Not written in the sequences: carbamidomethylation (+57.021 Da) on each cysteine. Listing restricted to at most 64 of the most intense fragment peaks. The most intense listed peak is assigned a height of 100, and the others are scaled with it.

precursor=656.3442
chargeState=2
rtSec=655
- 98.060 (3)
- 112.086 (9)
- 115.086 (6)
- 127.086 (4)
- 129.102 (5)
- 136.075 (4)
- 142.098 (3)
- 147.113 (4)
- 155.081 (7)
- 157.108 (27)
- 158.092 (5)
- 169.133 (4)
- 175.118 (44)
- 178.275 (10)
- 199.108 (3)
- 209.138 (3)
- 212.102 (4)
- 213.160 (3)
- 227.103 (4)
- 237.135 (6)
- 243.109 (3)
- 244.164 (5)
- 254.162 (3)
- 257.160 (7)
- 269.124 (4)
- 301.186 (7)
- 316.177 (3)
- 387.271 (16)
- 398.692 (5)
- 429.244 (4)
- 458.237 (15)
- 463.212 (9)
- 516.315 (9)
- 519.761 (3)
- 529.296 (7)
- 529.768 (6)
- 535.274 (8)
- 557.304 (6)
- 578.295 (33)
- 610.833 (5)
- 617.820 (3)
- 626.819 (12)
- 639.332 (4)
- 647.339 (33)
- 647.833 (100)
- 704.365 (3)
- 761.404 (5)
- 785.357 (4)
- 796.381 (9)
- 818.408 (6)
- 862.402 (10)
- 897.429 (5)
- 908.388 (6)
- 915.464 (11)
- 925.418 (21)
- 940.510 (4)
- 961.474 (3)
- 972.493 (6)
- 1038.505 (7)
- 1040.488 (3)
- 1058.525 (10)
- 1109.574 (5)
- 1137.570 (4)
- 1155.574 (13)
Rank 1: RPPVGCEELVR
Chance of being right: 0.99
Close rivals: none in contention
PTMs: only the fixed ones
Precursor mass error: -2.0 ppm
Intensity explained: 68%
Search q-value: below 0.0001
Organism: Homo sapiens
Precursor neutral mass: 1310.674 Da
Cleavage: one end was not made by the enzyme
Stretches of unproven order: G5-E7
Peaks accounted for:
y1	175.118
y3	387.271
y4	516.315
y7	862.402
y8	961.474
y9	1058.525
y9++	529.768
y10	1155.574
y10++	578.295
b2	254.162
b7	796.381
b7++	398.692
b8	925.418
b8++	463.212
b9	1038.505
b9++	519.761
b10	1137.570
y1-H2O	157.108
y1-NH3	158.092
y2-NH3	257.160
b2-NH3	237.135
b8-NH3	908.388
a8	897.429
a10	1109.574
precursor-H2O++	647.339
precursor-NH3++	647.833
internal-LV	213.160
imm R-NH3	112.086

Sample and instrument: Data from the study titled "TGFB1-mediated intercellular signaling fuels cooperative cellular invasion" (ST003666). The sample was taken from Homo sapiens. Recorded for this sample: material: conditioned medium; strain: leader subpopulation. Digested with trypsin. How were the spectra acquired? On Thermo Orbitrap Fusion Lumos Tribrid, using HCD.